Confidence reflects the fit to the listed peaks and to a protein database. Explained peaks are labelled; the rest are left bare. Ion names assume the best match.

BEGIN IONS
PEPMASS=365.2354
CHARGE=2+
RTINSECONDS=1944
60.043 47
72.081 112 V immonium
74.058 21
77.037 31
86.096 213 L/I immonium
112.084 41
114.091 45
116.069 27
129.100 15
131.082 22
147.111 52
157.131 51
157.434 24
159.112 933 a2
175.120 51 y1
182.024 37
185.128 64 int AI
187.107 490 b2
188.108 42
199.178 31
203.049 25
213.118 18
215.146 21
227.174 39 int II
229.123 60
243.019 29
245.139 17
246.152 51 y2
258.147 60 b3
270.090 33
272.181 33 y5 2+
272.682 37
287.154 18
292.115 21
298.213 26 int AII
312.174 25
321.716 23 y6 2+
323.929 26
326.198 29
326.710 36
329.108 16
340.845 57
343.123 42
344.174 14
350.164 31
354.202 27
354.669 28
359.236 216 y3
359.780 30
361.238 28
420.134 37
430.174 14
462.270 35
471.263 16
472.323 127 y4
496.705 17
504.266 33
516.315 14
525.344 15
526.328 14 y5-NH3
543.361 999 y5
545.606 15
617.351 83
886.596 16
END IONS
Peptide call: SVAIIAR
How sure: fairly high, 95%
Mods: none; Theoretical neutral mass: 728.4545 Da; Intensity explained: 70%; Residues the ladder does not order: none

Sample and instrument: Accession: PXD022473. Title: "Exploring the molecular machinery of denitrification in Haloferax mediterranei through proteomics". Taxon: Haloferax mediterranei ATCC 33500. Membrane pellet solubilised with Triton X-100, enriched by DEAE-Sepharose then Q-Sepharose; TCA precipitation, reduction, alkylation, trypsin in-solution digestion, C18 desalting; Agilent 1290 LC with AdvanceBio peptide mapping column, 6550 QTOF, positive ESI, Auto MS/MS top 20. The sample: strain: R-4 (ATCC 33500); material: membrane fraction (detergent micelles); genotype: wild type; treatment: anaerobic with 50 mM nitrate (denitrifying); time: 6 days anaerobic incubation; medium: 20% salt water with 0.5% yeast extract; extract: Triton X-100 solubilised membrane proteins; method: reversed-phase peptide LC, positive ESI QTOF, Auto MS/MS. Proteolytic enzyme: trypsin. Fragmentation technique: CID.